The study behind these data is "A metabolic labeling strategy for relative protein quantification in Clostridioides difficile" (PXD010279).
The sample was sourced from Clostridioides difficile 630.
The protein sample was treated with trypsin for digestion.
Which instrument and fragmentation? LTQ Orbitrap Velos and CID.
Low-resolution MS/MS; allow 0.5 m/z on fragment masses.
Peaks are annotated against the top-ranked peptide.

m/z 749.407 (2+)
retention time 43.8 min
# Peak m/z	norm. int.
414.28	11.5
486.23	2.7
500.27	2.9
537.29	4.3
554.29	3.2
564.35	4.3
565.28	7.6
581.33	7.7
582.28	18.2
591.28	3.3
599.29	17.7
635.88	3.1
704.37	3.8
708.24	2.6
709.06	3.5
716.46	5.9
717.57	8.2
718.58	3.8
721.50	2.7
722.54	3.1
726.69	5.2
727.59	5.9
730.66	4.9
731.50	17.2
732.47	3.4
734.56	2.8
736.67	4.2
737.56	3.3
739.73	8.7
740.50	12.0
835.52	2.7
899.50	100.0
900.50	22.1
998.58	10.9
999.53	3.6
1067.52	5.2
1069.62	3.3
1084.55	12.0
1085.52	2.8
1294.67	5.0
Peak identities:
y4 414.28
y8 899.50
y9 +V 998.58
y10 +A 1069.62
y12^2 +SN 635.88
b5 500.27
b6 +V 599.29
b10 1084.55
b12 +PI 1294.67
b6-18 581.33
b6-17 582.28
b10-17 1067.52
precursor-18^2 740.50
y8+i 900.50
y9+i 999.53
b10+i 1085.52
Peptide: LNSNAVPM[Oxidation]QLPIGK
Est. probability: 90%
Other candidates: none found
Modified residues: oxidation on M8 | Chemical formula: C65H112N18O20S | Calculated monoisotopic mass: 1496.8021 Da | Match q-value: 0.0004 | From protein: Elongation factor G (fusA, Q18CF4) | Measured neutral mass: 1496.799 Da